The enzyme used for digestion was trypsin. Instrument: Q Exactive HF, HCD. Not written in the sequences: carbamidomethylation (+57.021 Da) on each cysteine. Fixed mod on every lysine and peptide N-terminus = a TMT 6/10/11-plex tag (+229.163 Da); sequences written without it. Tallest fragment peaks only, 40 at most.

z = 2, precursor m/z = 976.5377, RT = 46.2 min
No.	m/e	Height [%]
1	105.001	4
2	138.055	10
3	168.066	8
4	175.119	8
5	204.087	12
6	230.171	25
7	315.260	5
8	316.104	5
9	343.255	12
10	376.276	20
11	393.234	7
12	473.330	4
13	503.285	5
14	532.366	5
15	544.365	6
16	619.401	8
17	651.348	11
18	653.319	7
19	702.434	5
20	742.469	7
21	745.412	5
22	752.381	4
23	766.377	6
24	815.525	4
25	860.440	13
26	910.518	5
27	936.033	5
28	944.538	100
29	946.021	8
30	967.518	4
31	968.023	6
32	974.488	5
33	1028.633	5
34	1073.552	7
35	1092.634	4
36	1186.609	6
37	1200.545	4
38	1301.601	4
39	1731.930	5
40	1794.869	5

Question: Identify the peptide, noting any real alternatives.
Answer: ICLEDNVLM[Oxidation]SGVK
Posterior probability: 99%

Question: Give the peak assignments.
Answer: 376.276 -> y1 +K | 532.366 -> y3 +GV | 619.401 -> y4 +S | 1092.634 -> y8 | 343.255 -> b1 +I | 503.285 -> b2 +C | 745.412 -> b4 +LE | 860.440 -> b5 +D | 974.488 -> b6 +N | 1073.552 -> b7 +V | 702.434 -> y5-CH4SO | 815.525 -> y6-CH4SO | 1028.633 -> y8-CH4SO | 315.260 -> a1 | 944.538 -> precursor-CH4SO++ | 968.023 -> precursor-NH3++ | 230.171 -> intact tag

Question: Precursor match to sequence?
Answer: Computed m/z 976.5335, giving +4.3 ppm error.